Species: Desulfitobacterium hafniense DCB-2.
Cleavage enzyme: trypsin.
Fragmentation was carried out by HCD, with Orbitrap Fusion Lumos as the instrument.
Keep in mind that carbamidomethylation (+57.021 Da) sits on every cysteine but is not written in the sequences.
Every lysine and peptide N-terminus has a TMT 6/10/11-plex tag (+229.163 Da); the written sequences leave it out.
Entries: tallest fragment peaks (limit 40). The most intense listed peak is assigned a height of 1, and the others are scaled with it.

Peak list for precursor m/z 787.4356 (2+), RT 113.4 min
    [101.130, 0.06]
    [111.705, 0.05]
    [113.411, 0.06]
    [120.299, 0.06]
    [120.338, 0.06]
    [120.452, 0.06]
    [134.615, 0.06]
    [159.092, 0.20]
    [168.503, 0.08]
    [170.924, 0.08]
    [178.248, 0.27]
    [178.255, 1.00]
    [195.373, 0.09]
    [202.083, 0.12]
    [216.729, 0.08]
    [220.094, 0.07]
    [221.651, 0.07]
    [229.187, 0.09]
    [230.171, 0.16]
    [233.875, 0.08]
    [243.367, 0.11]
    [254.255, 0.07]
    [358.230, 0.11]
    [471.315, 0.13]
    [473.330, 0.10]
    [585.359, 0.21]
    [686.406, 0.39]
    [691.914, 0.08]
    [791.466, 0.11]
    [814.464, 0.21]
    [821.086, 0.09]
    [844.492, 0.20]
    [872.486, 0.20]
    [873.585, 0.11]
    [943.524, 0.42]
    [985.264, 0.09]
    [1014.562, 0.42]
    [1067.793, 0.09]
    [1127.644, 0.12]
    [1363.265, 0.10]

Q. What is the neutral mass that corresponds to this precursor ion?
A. 1572.857 Da, calculated as (m/z − 1.00728) × 2.

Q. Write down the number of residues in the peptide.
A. Residue count: 12.

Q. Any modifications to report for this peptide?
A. Negative.

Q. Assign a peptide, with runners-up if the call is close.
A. QINTWAAILNSN
P(correct): 99%

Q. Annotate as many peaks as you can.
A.
943.524 → b6
1014.562 → b7
686.406 → b4
585.359 → b3
844.492 → a5
872.486 → b5
159.092 → imm. W
230.171 → intact tag
471.315 → b2
202.083 → y2-H2O
1127.644 → b8
358.230 → b1
220.094 → y2